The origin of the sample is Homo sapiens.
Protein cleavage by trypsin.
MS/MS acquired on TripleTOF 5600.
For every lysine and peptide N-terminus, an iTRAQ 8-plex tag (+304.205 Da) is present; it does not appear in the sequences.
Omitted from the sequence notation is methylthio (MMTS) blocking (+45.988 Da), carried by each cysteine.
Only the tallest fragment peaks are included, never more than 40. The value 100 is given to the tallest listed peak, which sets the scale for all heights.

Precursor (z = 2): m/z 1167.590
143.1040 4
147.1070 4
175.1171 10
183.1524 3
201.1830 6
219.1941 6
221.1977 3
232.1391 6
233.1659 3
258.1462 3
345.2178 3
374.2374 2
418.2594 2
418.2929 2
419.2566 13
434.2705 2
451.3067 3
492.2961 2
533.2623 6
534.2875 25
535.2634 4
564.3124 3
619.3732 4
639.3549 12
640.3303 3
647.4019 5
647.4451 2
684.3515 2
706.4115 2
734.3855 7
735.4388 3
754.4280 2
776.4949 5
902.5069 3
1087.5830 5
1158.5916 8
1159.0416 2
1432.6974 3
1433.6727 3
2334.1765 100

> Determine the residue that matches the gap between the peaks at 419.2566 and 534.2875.
Gap of 115.0309 observed, consistent with residue mass 115.0269 for aspartate (D).

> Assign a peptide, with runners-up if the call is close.
NDLSPASSGNAVYDFFIGR (0.99)

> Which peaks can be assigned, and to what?
* 175.1171 = y1
* 232.1391 = y2
* 345.2178 = y3
* 419.2566 = b1
* 492.2961 = y4
* 534.2875 = b2
* 535.2634 = y9-H2O++
* 619.3732 = a3
* 639.3549 = y5
* 734.3855 = b4
* 1158.5916 = precursor-H2O++
* 1432.6974 = y13